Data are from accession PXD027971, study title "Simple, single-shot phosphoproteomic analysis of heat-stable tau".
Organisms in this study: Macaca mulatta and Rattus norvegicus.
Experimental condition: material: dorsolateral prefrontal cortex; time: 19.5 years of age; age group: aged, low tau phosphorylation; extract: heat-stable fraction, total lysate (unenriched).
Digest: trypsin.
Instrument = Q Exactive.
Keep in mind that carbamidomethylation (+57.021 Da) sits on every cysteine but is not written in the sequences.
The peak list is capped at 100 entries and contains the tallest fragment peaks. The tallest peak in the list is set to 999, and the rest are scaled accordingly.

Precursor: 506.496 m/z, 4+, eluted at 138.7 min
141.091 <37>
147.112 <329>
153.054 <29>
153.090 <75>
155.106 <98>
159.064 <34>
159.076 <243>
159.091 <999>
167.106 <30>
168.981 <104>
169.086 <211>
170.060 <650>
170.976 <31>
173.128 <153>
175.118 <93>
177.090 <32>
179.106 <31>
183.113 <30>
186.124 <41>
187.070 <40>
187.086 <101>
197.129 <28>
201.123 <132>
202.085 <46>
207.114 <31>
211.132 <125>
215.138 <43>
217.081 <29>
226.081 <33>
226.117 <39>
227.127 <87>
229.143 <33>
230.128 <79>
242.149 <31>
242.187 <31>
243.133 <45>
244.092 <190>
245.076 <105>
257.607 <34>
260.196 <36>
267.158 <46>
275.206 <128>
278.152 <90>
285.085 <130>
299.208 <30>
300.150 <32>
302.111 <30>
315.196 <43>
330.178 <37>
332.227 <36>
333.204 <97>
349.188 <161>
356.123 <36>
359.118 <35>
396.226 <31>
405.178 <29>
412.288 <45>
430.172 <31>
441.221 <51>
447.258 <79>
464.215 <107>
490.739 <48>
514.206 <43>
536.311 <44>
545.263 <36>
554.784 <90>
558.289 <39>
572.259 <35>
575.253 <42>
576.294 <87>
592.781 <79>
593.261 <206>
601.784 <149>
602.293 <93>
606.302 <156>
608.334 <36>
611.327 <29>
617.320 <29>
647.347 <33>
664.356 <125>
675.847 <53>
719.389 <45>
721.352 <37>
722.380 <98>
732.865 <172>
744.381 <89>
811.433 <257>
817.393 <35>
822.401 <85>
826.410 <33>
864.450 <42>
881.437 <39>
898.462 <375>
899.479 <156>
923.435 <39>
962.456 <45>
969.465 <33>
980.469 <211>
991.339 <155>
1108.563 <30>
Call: WDAWNELKGTTKEDAMK
Chance of being right: 99%
Formula: C89H135N23O29S; Monoisotopic mass: 2021.9517 Da; Share of listed intensity explained: 30%; Bond coverage: 13 of 16; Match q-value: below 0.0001; Measured neutral mass: 2021.955 Da
Fragment assignments: 159.091: immonium W; 147.112: y1; 980.469: y9; 593.261: y5; 732.865: y13^2+; 349.188: y3; 464.215: y4; 278.152: y2; 554.784: y10^2+; 822.401: y7; 675.847: y12^2+; 490.739: y9^2+; 962.456: y9-H2O; 721.352: y6; 817.393: y14-NH3^2+; 430.172: internal-WNE; 1108.563: y10; 302.111: b2; 299.208: internal-LKG; 611.327: y11^2+